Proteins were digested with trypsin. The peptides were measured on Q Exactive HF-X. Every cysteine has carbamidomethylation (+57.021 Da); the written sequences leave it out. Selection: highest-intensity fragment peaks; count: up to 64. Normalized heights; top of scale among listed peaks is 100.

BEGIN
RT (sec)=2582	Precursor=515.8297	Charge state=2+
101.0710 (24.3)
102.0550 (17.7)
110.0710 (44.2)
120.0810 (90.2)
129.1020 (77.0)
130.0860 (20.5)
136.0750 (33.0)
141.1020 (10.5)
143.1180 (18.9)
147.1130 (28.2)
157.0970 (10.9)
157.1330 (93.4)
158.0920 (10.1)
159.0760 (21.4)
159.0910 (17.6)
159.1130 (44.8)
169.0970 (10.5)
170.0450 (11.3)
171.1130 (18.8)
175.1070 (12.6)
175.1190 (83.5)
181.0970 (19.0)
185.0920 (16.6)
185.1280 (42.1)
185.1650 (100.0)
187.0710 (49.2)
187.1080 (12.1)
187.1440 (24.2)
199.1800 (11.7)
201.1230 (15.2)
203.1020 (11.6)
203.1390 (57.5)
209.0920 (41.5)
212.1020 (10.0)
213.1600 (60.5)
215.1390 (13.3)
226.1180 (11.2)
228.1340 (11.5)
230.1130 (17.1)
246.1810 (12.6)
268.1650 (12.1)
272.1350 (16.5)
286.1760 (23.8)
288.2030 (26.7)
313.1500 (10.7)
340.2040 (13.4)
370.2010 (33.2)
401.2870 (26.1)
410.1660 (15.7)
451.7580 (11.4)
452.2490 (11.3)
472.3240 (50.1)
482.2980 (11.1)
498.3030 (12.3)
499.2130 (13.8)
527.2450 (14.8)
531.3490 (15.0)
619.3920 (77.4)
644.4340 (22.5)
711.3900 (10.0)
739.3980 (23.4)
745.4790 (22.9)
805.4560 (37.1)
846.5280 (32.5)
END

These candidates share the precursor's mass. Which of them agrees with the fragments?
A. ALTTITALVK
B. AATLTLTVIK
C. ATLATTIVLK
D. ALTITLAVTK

Candidate A, ALTTITALVK. Matched b and y ions stand at 8 for A, 1 for B, 3 for C and 6 for D.

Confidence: 99%
Fragment annotation:
| m/z | ion |
|---|---|
| 157.1330 | a2 |
| 129.1020 | y1-H2O |
| 185.1280 | b2 |
| 846.5280 | y8 |
| 147.1130 | y1 |
| 286.1760 | b3 |
| 745.4790 | y7 |
| 644.4340 | y6 |
| 130.0860 | y1-NH3 |
| 531.3490 | y5 |
| 246.1810 | y2 |
| 268.1650 | b3-H2O |
| 482.2980 | b5-H2O |
Probably co-isolated: EPGEFALLR, 2+, precursor 516.28. Ions: y1 175.1190, y2 288.2030, y3 401.2870, y4 472.3240, y5 619.3920, y7 805.4560